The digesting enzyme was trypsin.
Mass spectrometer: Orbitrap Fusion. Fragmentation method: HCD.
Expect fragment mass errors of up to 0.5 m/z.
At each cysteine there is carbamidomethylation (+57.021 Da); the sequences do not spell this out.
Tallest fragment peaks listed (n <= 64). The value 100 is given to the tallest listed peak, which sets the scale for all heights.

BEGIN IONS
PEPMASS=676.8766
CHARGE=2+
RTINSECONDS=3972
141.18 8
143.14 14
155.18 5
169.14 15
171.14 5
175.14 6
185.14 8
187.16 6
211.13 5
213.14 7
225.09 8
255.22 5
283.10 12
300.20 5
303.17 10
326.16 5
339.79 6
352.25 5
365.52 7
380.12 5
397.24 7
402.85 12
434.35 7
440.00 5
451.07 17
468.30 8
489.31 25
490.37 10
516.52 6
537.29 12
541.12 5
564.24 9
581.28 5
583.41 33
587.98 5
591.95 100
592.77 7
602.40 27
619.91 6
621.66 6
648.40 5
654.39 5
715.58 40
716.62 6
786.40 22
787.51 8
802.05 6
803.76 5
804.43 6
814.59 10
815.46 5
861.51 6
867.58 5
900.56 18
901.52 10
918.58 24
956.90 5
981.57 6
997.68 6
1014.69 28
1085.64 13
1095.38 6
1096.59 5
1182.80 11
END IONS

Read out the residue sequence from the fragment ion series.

Precursor record: m/z 676.8766 | charge 2+ | neutral mass 1351.739 Da.

y series, read from the C-terminus, starting from water plus a proton (19.018):
y1 175.14: +156.12 = R
y? 303.17: +128.03 = a gap that fits K/Q, or A + G (order open)
y? 489.31: +186.14 = W
y? 602.40: +113.09 = L/I
y? 715.58: +113.18 = L/I
y? 786.40: +70.82 = A
y? 900.56: +114.16 = N
y? 1014.69: +114.13 = N
y? 1085.64: +70.95 = A
y? 1182.80: +97.16 = P
Difference between MH+ and the last y ion: 169.95 = a gap that fits A + V, or G + L/I (order open)

So far the sequence reads (169.95 Da)PANNALLW(128.03 Da)R, with masses in place of the unread parts. L = Leu or Ile.

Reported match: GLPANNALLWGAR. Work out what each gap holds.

The gap of 169.95 is GL, calculated 170.106.
The gap of 128.03 is GA, calculated 128.059.
Peptide mass: 1351.736 Da (calculated).

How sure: very strong, 99%
Fragment assignments:
591.95  y11²⁺
715.58  y6
1014.69  y9
602.40  y5
489.31  y4
786.40  y7
900.56  y8
451.07  y8²⁺
143.14  a2
1085.64  y10
1182.80  y11
901.52  y8 13C
490.37  y4 13C
303.17  y3
787.51  y7 13C
175.14  y1
716.62  y6 13C
997.68  y9-NH3
171.14  b2
648.40  y12²⁺